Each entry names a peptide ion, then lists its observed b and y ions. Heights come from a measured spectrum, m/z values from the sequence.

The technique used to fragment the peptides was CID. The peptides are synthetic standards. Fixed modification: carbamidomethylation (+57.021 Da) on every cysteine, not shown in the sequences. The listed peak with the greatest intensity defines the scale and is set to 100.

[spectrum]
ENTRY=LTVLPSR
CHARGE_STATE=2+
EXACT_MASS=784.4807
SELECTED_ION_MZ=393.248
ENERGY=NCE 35
Ion m/z, int, assignment
175.1190, 1, y1
215.1390, 44, b2
236.6475, 1, y4²⁺
262.1510, 1, y2
286.1818, 6, y5²⁺
314.2074, 7, b3
336.7056, 3, y6²⁺
359.2037, 46, y3
427.2915, 21, b4
472.2878, 37, y4
524.3442, 1, b5
571.3562, 100, y5
611.3763, 1, b6
672.4039, 6, y6

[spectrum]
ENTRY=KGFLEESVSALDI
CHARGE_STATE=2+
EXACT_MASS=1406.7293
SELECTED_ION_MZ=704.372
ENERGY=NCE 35
Ion m/z, int, assignment
247.1288, 8, y2
333.1921, 4, b3
360.2129, 10, y3
396.2003, 4, b7²⁺
431.2500, 3, y4
446.2762, 4, b4
489.2505, 8, b9²⁺
518.2820, 13, y5
524.7691, 15, b10²⁺
575.3188, 18, b5
581.3112, 28, b11²⁺
617.3505, 19, y6
638.8246, 100, b12²⁺
791.3934, 10, b7
833.4251, 8, y8
890.4618, 40, b8
962.4677, 10, y9
977.4938, 12, b9
1048.5310, 22, b10
1075.5518, 4, y10
1161.6150, 24, b11
1222.6201, 2, y11
1276.6420, 5, b12
1279.6416, 10, y12

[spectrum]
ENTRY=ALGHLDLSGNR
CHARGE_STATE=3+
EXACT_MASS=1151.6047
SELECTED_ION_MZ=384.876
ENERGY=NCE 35
Ion m/z, int, assignment
145.0846, 1, y2²⁺
173.5953, 1, y3²⁺
175.1190, 2, y1
185.1284, 18, b2
190.1080, 1, b4²⁺
217.1113, 12, y4²⁺
242.1499, 1, b3
246.6501, 1, b5²⁺
273.6534, 4, y5²⁺
289.1619, 3, y2
304.1635, 6, b6²⁺
331.1668, 1, y6²⁺
346.1833, 41, y3
360.7056, 15, b7²⁺
379.2088, 19, b4
404.2216, 10, b8²⁺
433.2154, 30, y4
456.2383, 1, y8²⁺
484.7491, 100, y9²⁺
489.7538, 1, b10²⁺
492.2929, 1, b5
541.2911, 16, y10²⁺
546.2994, 3, y5
607.3198, 9, b6
661.3264, 1, y6
720.4039, 7, b7
774.4105, 1, y7
807.4359, 1, b8
864.4574, 1, b9

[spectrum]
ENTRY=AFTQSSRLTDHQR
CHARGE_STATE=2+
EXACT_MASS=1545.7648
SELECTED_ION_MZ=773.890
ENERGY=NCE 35
Ion m/z, int, assignment
219.1128, 1, b2
303.1775, 1, y2
320.1605, 1, b3
385.2012, 1, y6²⁺
440.2365, 72, y3
448.2191, 1, b4
463.2518, 1, y7²⁺
506.7678, 1, y8²⁺
535.2511, 1, b5
550.2838, 1, y9²⁺
554.2751, 1, b10²⁺
555.2634, 2, y4
614.3130, 1, y10²⁺
622.8046, 1, b11²⁺
656.3110, 2, y5
664.8369, 1, y11²⁺
686.8339, 3, b12²⁺
738.3711, 2, y12²⁺
769.3951, 1, y6
778.3842, 1, b7
891.4683, 1, b8
925.4962, 1, y7
992.5160, 2, b9
1012.5283, 1, y8
1107.5430, 100, b10
1227.6189, 1, y10
1244.6018, 3, b11
1328.6665, 1, y11
1372.6604, 4, b12

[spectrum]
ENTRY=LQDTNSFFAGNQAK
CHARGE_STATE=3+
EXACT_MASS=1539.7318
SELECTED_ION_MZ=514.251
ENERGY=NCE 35
Ion m/z, int, assignment
147.1128, 2, y1
218.1499, 5, y2
230.6293, 1, y4²⁺
242.1499, 5, b2
259.1401, 1, y5²⁺
294.6586, 24, y6²⁺
346.2085, 3, y3
368.1928, 87, y7²⁺
441.7271, 16, y8²⁺
458.2245, 2, b4
460.2514, 16, y4
485.2431, 15, y9²⁺
517.2729, 11, y5
542.2645, 1, y10²⁺
572.2675, 7, b5
588.3100, 77, y6
592.7884, 1, y11²⁺
650.3018, 4, y12²⁺
659.2995, 14, b6
714.3311, 4, y13²⁺
735.3784, 100, y7
806.3679, 16, b7
882.4468, 5, y8
953.4363, 5, b8
1024.4734, 1, b9
1081.4949, 1, b10
1323.5964, 1, b12

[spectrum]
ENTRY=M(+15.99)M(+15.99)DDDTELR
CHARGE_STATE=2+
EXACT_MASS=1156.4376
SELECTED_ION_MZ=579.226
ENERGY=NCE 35
Ion m/z, int, assignment
175.1190, 9, y1
288.2030, 48, y2
295.0781, 20, b2
317.1638, 1, y5²⁺
410.1050, 6, b3
417.2456, 19, y3
432.1907, 1, y7²⁺
505.7084, 8, y8²⁺
518.2933, 38, y4
525.1320, 19, b4
633.3203, 26, y5
640.1589, 22, b5
741.2066, 3, b6
748.3472, 49, y6
863.3741, 100, y7
870.2492, 15, b7
983.3333, 5, b8
1010.4095, 7, y8

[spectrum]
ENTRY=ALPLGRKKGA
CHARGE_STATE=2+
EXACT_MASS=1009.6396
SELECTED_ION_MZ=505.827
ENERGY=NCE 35
Ion m/z, int, assignment
147.0764, 1, y2
185.1284, 2, b2
275.1714, 4, y3
280.1874, 1, y5²⁺
282.1812, 1, b3
365.2401, 1, y7²⁺
395.2653, 1, b4
403.2664, 1, y4
413.7665, 100, y8²⁺
432.7925, 7, b8²⁺
452.2867, 2, b5
461.3033, 4, b9²⁺
470.3085, 5, y9²⁺
559.3674, 1, y5
608.3879, 1, b6
616.3889, 4, y6
729.4730, 1, y7
736.4828, 7, b7
826.5258, 8, y8
864.5778, 1, b8

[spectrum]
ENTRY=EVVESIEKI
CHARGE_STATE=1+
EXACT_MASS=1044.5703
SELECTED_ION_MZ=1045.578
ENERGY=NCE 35
Ion m/z, int, assignment
328.1867, 27, b3
389.2395, 15, y3
457.2293, 35, b4
502.3235, 31, y4
544.2613, 42, b5
589.3555, 100, y5
657.3454, 61, b6
718.3981, 42, y6
786.3880, 99, b7
817.4666, 47, y7
914.4829, 73, b8
916.5350, 25, y8

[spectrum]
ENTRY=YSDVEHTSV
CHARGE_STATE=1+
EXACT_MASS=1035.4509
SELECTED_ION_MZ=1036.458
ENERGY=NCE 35
Ion m/z, int, assignment
306.1660, 1, y3
366.1296, 3, b3
443.2249, 20, y4
572.2675, 9, y5
594.2406, 4, b5
671.3359, 15, y6
731.2995, 75, b6
786.3629, 13, y7
832.3472, 100, b7
873.3948, 6, y8
919.3792, 41, b8

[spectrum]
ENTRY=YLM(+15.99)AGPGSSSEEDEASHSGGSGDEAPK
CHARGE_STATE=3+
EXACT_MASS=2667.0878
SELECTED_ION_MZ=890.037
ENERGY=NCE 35
Ion m/z, int, assignment
277.1547, 1, b2
315.2027, 1, y3
352.1665, 1, y7²⁺
409.1880, 1, y9²⁺
424.1901, 7, b3
444.2453, 4, y4
495.2272, 5, b4
521.2334, 1, y11²⁺
552.2487, 11, b5
559.2722, 1, y5
564.7495, 1, y12²⁺
600.2680, 1, y13²⁺
616.2937, 1, y6
649.3014, 1, b6
664.7893, 1, y14²⁺
703.3257, 1, y7
706.3229, 3, b7
722.3028, 2, y15²⁺
760.3472, 1, y8
786.8240, 3, y16²⁺
793.3549, 3, b8
817.3687, 3, y9
851.3453, 1, y17²⁺
880.3869, 1, b9
882.8545, 1, b17²⁺
894.8614, 1, y18²⁺
904.4007, 4, y10
926.3705, 1, b18²⁺
938.3774, 13, y19²⁺
954.8812, 1, b19²⁺
967.4189, 1, b10
981.8934, 9, y20²⁺
1010.4041, 4, y21²⁺
1026.9080, 1, b21²⁺
1041.4596, 3, y11
1058.9305, 100, y22²⁺
1087.4413, 60, y23²⁺
1096.4615, 1, b11
1112.9323, 4, b23²⁺
1122.9598, 63, y24²⁺
1128.4916, 1, y12
1177.4535, 1, b24²⁺
1196.4775, 23, y25²⁺
1199.5287, 1, y13
1212.9720, 2, b25²⁺
1225.5042, 1, b12
1261.4984, 1, b26²⁺
1328.5713, 1, y14
1340.5311, 1, b13
1443.5983, 1, y15
1469.5737, 1, b14
1540.6108, 1, b15
1572.6409, 1, y16
1701.6835, 1, y17